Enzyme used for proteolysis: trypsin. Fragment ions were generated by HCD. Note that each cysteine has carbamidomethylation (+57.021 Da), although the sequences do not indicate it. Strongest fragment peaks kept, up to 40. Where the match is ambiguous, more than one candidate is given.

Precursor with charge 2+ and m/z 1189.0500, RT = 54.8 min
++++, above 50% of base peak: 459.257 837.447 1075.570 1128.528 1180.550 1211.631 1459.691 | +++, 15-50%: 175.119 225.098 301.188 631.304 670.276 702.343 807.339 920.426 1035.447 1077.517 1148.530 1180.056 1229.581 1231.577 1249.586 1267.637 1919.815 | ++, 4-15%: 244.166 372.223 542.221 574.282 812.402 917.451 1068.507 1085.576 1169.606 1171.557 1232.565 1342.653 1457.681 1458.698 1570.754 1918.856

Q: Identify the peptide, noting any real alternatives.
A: SHTSEGAHLDITPNSGAAGN(+0.98)SAGPK
Confidence: 99%

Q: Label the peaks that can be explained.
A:
ion	m/z
b2	225.10
y2	244.17
y3	301.19
y4	372.22
y5	459.26
b5	542.22
y6	574.28
y7	631.30
b7	670.28
y8	702.34
b8	807.34
y10-18	812.40
b9	920.43
b10	1035.45
y23-17^2	1068.51
y13	1128.53
b11	1148.53
precursor-18^2	1180.06
precursor-17^2	1180.55
y14	1229.58
b12-18	1231.58
b12	1249.59
y15	1342.65
y16	1457.68
y17	1570.75
b20	1918.86

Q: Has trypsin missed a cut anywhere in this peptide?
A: The peptide contains none.

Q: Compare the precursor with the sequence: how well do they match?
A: A theoretical m/z of 1189.0544 puts the error at -3.7 ppm.

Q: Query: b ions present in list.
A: b2, b5, b7, b8, b9, b10, b11, b12 and b20.

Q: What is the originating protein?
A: Protein NDRG1 (NDRG1, Q92597), residues 364 to 388.